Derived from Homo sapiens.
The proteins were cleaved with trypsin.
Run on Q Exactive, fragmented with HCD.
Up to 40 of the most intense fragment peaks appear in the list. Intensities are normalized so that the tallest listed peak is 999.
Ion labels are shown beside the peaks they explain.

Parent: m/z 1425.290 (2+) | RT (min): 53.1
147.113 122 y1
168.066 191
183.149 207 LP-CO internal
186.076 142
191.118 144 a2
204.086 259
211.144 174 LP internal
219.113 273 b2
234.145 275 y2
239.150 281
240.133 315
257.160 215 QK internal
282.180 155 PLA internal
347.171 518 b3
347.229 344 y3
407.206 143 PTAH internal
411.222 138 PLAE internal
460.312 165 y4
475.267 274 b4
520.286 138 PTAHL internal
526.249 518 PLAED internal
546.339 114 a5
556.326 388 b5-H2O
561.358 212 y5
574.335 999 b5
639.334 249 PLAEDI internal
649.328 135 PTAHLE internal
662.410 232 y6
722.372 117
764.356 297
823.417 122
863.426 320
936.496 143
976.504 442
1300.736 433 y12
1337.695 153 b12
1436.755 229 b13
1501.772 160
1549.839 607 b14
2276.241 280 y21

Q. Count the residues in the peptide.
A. A total of 26 residues.

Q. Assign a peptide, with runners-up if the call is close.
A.
1. FAQKVPTAHLEDVLPLAEDITTILSK (almost certain)